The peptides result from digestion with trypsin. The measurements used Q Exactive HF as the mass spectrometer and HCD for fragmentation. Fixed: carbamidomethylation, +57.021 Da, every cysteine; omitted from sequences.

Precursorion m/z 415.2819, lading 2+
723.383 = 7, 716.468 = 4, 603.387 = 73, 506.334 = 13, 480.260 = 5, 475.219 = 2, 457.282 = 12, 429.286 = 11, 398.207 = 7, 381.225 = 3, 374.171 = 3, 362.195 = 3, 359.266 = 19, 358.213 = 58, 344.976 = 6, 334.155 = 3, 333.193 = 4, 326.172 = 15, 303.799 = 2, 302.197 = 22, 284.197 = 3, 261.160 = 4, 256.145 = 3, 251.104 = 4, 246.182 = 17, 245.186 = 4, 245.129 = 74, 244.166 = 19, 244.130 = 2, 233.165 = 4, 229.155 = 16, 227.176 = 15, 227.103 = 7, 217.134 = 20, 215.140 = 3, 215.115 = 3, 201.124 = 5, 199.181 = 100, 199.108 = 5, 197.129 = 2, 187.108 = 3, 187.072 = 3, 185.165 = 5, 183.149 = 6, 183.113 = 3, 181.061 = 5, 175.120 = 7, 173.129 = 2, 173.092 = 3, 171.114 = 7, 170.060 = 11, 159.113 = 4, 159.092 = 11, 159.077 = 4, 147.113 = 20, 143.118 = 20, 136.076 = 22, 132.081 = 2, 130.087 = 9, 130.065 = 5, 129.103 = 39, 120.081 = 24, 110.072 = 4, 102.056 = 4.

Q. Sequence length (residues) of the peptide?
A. It has 7 residues.

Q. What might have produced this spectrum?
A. IIPFIVK
Confidence: 0.99

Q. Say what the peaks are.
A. y1 = 147.11, y2 = 246.18, y3 = 359.27, y4 = 506.33, y5 = 603.39, y5 2+ = 302.20, y6 = 716.47, b2 = 227.18, y1-H2O = 129.10, y1-NH3 = 130.09, y2-NH3 = 229.16, a2 = 199.18, internal PF-CO = 217.13, internal FI-CO = 233.17, internal PF = 245.13, internal FI = 261.16, internal IPF = 358.21, internal PFIV = 457.28, immonium F = 120.08

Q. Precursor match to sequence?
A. The computed m/z is 415.2809; the error is therefore +2.3 ppm.